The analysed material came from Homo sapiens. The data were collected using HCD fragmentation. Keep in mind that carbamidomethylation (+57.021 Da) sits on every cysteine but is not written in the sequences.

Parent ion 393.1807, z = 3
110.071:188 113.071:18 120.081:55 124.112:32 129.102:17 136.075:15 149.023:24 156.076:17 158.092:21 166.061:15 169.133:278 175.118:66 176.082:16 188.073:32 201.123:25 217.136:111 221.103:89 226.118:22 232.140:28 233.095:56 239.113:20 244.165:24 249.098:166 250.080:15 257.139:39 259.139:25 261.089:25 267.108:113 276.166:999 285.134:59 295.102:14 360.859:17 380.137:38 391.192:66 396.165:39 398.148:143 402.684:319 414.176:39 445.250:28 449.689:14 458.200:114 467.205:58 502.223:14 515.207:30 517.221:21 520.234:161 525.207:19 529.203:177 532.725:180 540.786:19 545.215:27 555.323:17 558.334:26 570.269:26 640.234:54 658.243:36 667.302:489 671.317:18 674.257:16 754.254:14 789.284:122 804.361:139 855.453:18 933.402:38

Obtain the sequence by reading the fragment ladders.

A precursor at m/z 393.1807 with charge 3+ means a neutral mass of 1176.520 Da.

Series: y; read from: C-terminus; start: water plus a proton (19.018):
y1 175.118: +156.100 = R
y2 276.166: +101.048 = T
y3 391.192: +115.026 = D
y4 520.234: +129.042 = E
y5 667.302: +147.068 = F
y6 804.361: +137.059 = H
y7 933.402: +129.041 = E
Step from the last y ion to MH+: 244.13 = possibly F + P, or L/I + M (order not shown)

The steps fix {244.13}EHFEDTR, where a mass stands for residues that they leave open.

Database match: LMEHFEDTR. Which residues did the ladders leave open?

LM weighs 244.125, for the gap of 244.13.
Peptide mass: 1176.523 Da (calculated).

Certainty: high, 99%
Peaks accounted for: 276.166 -> y2 | 667.302 -> y5 | 402.684 -> y6++ | 110.071 -> imm(H) | 532.725 -> y8++ | 529.203 -> internal HFED | 249.098 -> internal EH-H2O | 520.234 -> y4 | 398.148 -> internal MEH | 804.361 -> y6 | 458.200 -> y7-H2O++ | 267.108 -> internal EH | 217.136 -> a2 | 175.118 -> y1 | 391.192 -> y3 | 285.134 -> internal HF | 467.205 -> y7++ | 233.095 -> internal ME-CO | 120.081 -> imm(F) | 414.176 -> internal EHF | 396.165 -> internal EHF-H2O | 257.139 -> internal HF-CO | 933.402 -> y7 | 380.137 -> internal MEH-H2O | 545.215 -> internal MEHF | 259.139 -> y2-NH3 | 261.089 -> internal ME | 158.092 -> y1-NH3 | 239.113 -> internal EH-CO | 502.223 -> y4-H2O